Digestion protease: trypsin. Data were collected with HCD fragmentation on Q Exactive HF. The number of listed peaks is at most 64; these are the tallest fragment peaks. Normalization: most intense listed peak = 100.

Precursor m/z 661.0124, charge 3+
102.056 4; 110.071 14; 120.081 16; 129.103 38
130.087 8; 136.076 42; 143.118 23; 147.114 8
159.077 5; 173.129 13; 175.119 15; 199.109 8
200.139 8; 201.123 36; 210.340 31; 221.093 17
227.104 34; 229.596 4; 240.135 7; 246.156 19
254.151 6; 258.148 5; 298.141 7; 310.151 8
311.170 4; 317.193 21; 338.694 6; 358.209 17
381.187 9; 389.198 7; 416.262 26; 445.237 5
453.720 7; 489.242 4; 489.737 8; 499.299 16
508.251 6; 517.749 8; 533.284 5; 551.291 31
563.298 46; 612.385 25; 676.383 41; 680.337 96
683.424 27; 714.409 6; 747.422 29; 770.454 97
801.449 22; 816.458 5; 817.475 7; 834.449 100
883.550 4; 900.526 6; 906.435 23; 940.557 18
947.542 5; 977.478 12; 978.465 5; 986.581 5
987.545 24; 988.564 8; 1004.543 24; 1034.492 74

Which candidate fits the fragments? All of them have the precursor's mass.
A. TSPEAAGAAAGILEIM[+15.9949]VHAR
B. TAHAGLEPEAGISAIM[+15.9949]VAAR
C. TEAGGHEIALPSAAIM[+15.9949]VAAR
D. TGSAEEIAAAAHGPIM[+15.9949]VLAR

Candidate B, TAHAGLEPEAGISAIM[+15.9949]VAAR.

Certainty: 99%
Fragment annotation: 102.056 -> imm. E, 110.071 -> imm. H, 159.077 -> SA internal, 173.129 -> IS-CO internal, 175.119 -> y1, 199.109 -> EP-CO internal, 201.123 -> IS internal, 227.104 -> EP internal, 246.156 -> y2, 298.141 -> PEA internal, 310.151 -> b3, 317.193 -> y3, 338.694 -> y6++, 381.187 -> b4, 389.198 -> b8++, 416.262 -> y4, 453.720 -> b9++, 489.242 -> b10++, 499.299 -> y5-CH4SO, 517.749 -> b11++, 533.284 -> b6-H2O, 551.291 -> b6, 563.298 -> y5, 612.385 -> y6-CH4SO, 676.383 -> y6, 680.337 -> b7, 683.424 -> y7-CH4SO, 747.422 -> y7, 770.454 -> y8-CH4SO, 834.449 -> y8, 906.435 -> b9, 940.557 -> y10-CH4SO, 947.542 -> y9, 977.478 -> b10, 1034.492 -> b11
Probably mixed in: YGLSVSGIVSPNK, charge 2, m/z 660.86; its peaks: 147.114 -> y1, 221.093 -> b2, 358.209 -> y3, 445.237 -> y4, 801.449 -> y8, 987.545 -> y10